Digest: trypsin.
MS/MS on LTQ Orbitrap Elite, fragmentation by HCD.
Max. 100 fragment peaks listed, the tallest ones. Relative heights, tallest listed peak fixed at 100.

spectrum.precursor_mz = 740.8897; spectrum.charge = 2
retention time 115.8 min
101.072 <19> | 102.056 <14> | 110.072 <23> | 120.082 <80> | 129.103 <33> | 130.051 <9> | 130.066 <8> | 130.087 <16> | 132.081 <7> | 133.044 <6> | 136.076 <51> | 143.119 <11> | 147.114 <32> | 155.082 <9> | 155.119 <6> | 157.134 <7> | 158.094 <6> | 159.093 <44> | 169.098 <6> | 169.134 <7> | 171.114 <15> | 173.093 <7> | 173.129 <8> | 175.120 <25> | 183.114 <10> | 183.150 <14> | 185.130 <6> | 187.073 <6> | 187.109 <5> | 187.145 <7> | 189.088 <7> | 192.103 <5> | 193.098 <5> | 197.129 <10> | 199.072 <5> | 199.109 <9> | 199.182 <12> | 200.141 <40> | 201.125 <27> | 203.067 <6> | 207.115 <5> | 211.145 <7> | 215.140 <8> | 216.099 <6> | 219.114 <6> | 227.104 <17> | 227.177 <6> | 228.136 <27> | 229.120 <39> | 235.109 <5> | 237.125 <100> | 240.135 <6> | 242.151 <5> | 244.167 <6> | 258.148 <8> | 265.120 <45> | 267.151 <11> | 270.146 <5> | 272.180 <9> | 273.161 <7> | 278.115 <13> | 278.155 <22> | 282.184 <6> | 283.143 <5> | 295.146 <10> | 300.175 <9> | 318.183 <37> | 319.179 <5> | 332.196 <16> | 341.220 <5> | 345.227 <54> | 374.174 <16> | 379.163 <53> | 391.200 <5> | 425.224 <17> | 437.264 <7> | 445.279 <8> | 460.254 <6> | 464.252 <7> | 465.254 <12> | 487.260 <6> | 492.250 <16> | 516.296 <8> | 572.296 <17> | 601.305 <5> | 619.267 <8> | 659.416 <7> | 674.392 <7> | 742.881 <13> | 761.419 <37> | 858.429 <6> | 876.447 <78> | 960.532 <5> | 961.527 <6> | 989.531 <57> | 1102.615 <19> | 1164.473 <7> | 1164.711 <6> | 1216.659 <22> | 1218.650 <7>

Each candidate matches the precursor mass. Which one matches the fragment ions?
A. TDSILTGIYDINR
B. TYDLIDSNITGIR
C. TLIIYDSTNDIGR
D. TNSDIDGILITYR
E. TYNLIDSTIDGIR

Option: E; peptide: TYNLIDSTIDGIR.

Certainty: 99%
Labelled peaks: y1 = 175.12; y3 = 345.23; y4 = 460.25; y6 = 674.39; y7 = 761.42; y8 = 876.45; y9 = 989.53; y10 = 1102.62; y11 = 1216.66; b2 = 265.12; b3 = 379.16; b4 = 492.25; y1-NH3 = 158.09; y8-H2O = 858.43; a2 = 237.13; a4 = 464.25; int. NLI = 341.22; int. YNL = 391.20; Y immonium = 136.08